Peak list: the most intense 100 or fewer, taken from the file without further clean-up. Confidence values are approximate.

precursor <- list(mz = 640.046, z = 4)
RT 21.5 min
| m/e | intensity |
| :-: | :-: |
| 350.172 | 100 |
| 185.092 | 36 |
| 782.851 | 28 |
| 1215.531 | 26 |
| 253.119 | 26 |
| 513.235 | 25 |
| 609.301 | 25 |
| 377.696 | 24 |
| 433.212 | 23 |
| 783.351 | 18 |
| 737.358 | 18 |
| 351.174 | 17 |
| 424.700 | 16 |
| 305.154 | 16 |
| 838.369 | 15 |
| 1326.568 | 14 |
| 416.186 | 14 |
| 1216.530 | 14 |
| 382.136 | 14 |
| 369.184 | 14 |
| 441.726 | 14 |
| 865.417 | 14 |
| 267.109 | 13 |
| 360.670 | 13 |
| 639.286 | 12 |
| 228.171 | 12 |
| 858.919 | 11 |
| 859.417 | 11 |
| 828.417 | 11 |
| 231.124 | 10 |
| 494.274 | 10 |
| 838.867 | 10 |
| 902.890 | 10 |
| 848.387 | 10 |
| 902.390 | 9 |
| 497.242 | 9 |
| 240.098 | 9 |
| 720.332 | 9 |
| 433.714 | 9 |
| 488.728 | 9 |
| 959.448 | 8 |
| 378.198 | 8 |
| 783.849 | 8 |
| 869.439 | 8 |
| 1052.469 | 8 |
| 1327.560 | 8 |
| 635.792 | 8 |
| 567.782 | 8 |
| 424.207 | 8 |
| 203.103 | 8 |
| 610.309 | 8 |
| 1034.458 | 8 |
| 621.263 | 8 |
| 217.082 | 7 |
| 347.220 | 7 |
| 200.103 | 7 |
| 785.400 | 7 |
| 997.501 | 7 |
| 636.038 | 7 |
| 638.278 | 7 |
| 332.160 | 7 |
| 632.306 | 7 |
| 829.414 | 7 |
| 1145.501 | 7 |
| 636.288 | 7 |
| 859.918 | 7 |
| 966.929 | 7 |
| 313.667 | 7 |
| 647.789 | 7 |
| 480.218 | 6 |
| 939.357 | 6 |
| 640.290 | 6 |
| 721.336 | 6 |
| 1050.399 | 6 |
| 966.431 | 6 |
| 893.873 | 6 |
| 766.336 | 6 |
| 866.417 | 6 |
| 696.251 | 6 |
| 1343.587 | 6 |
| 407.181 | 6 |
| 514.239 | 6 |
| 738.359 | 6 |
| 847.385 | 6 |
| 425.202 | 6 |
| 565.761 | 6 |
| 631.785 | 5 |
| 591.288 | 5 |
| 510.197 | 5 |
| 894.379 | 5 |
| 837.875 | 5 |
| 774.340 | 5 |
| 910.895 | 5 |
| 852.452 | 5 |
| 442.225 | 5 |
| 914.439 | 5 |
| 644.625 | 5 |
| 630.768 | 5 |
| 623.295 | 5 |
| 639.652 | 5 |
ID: VKHEDQQQGEDEHQDKIYPSF 99%
Share of listed intensity explained: 63%
Backbone bonds with an ion: 14 of 20
From protein: Beta-casein (CSN2, P05814)
Location: 39-59
Measured neutral mass: 2556.155 Da
Stretches of unproven order: V1-K2, H3-E4, G9-D11, D15-K16, S20-F21
Peak identities: 253.119 = y2; 350.172 = y3; 513.235 = y4; 869.439 = y7; 997.501 = y8; 567.782 = y9(2+); 632.306 = y10(2+); 782.851 = y13(2+); 228.171 = b2; 494.274 = b4; 609.301 = b5; 305.154 = b5(2+); 737.358 = b6; 369.184 = b6(2+); 865.417 = b7; 433.212 = b7(2+); 497.242 = b8(2+); 647.789 = b11(2+); 966.431 = b16(2+); 644.625 = b16(3+); 332.160 = y3-H2O; 623.295 = y10-H2O(2+); 774.340 = y13-NH3(2+); 837.875 = y14-H2O(2+); 838.369 = y14-NH3(2+); 347.220 = b3-H2O; 591.288 = b5-H2O; 720.332 = b6-NH3; 360.670 = b6-NH3(2+); 848.387 = b7-NH3; 424.207 = b7-H2O(2+); 424.700 = b7-NH3(2+); 488.728 = b8-NH3(2+); 893.873 = b15-NH3(2+); 635.792 = parent-NH3(4+); 185.092 = internal PS; 267.109 = internal HE; 382.136 = internal HED; 510.197 = internal HEDQ; 351.174 = y3 isotope; 425.202 = b7-NH3(2+) isotope; 433.714 = b7(2+) isotope; 514.239 = y4 isotope; 610.309 = b5 isotope; 636.038 = parent-NH3(4+) isotope; 636.288 = parent-NH3(4+) 2nd isotope; 721.336 = b6-NH3 isotope; 738.359 = b6 isotope; 783.351 = y13(2+) isotope; 783.849 = y13(2+) 2nd isotope; 838.867 = y14-NH3(2+) isotope; 866.417 = b7 isotope; 894.379 = b15-NH3(2+) isotope; 966.929 = b16(2+) isotope

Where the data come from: The sample was prepared from Homo sapiens. Conditions of this sample: material: breast milk. Fragmented using HCD.